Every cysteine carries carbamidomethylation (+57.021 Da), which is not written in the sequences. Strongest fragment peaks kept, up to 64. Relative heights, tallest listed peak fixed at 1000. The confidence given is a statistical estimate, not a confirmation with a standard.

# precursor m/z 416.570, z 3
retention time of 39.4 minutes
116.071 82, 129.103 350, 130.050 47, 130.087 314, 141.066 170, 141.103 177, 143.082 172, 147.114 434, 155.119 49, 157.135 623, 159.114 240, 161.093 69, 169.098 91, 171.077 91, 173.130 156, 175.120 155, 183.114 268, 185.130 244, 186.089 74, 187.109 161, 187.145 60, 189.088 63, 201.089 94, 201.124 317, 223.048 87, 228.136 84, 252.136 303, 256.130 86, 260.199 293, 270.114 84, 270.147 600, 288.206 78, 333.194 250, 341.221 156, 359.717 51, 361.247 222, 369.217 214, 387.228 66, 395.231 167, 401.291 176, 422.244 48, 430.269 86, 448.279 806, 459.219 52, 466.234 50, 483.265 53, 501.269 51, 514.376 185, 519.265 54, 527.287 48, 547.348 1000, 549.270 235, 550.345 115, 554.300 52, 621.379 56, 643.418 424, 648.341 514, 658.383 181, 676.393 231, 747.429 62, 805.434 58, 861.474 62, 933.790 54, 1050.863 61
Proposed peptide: LSSVNAEVSTLK (99%)
Modified residues: none | Calculated mass: 1246.6769 Da | Backbone bonds with an ion: 9 of 11 | From protein: Adhesion G protein-coupled receptor E1 (ADGRE1, Q14246) | Protein positions: 780-791 | Organism: Homo sapiens | Neutral mass: 1246.688 Da
Ions assigned:
116.071 82 <none>, 129.103 350 <y1-H2O>, 130.050 47 <none>, 130.087 314 <y1-NH3>, 141.066 170 <none>, 141.103 177 <none>, 143.082 172 <none>, 147.114 434 <y1>, 155.119 49 <none>, 157.135 623 <none>, 159.114 240 <int(SV-CO)>, 161.093 69 <int(ST-CO)>, 169.098 91 <int(SV-H2O)>, 171.077 91 <int(ST-H2O)>, 173.130 156 <a2>, 175.120 155 <none>, 183.114 268 <b2-H2O>, 185.130 244 <none>, 186.089 74 <int(NA)>, 187.109 161 <int(SV)>, 187.145 60 <none>, 189.088 63 <int(ST)>, 201.089 94 <int(AE)>, 201.124 317 <b2>, 223.048 87 <none>, 228.136 84 <none>, 252.136 303 <none>, 256.130 86 <none>, 260.199 293 <y2>, 270.114 84 <none>, 270.147 600 <b3-H2O>, 288.206 78 <none>, 333.194 250 <none>, 341.221 156 <none>, 359.717 51 <none>, 361.247 222 <y3>, 369.217 214 <b4-H2O>, 387.228 66 <b4>, 395.231 167 <none>, 401.291 176 <none>, 422.244 48 <none>, 430.269 86 <y4-H2O>, 448.279 806 <y4>, 459.219 52 <none>, 466.234 50 <none>, 483.265 53 <b5-H2O>, 501.269 51 <b5>, 514.376 185 <none>, 519.265 54 <none>, 527.287 48 <none>, 547.348 1000 <y5>, 549.270 235 <none>, 550.345 115 <none>, 554.300 52 <b6-H2O>, 621.379 56 <none>, 643.418 424 <none>, 648.341 514 <none>, 658.383 181 <y6-H2O>, 676.393 231 <y6>, 747.429 62 <y7>, 805.434 58 <none>, 861.474 62 <y8>, 933.790 54 <none>, 1050.863 61 <none>

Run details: Sample: Homo sapiens. Peptides were produced with trypsin as the protease. Fragmentation technique: HCD.